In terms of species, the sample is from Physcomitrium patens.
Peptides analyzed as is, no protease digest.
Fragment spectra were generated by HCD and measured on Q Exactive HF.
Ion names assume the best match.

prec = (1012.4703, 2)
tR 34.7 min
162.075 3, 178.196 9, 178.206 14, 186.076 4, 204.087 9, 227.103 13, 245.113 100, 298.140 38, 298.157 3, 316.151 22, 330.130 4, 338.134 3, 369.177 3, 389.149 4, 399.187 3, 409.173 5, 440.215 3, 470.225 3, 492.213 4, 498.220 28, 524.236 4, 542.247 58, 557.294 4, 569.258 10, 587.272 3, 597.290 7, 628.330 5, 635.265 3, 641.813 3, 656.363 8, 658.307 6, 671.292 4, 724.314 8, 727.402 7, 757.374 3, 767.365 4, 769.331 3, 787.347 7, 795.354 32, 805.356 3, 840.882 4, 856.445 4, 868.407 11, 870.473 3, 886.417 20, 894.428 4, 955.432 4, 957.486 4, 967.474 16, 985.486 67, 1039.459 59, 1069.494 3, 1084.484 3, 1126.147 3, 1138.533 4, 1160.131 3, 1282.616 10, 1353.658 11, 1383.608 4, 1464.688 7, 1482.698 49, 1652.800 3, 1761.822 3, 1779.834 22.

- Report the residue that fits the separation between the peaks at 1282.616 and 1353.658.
  The interval measures 71.042 and matches alanine (A), residue mass 71.037.

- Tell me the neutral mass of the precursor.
  2022.926 Da, obtained as 2 × (m/z − 1.00728).

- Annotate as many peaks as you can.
  y2-H2O	227.103
y2	245.113
y3-H2O	298.140
y3	316.151
b3	330.130
int(PEAA)	369.177
b4-H2O	440.215
int(PEAAE)	498.220
y5-H2O	524.236
y5	542.247
b5-H2O	569.258
b5	587.272
b11-H2O++	597.290
b12++	641.813
b6	658.307
y6	671.292
y7-H2O	724.314
b7-H2O	769.331
b7	787.347
y8-H2O	795.354
b8-H2O	868.407
b8	886.417
a9	957.486
b9-H2O	967.474
b9	985.486
y10	1039.459
y11	1138.533
b12	1282.616
b13	1353.658
b14-H2O	1464.688
b14	1482.698
b17-H2O	1761.822
b17	1779.834

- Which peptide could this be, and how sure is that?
  EEAKEAEVVPEAAEPEAPE
Match confidence: 99%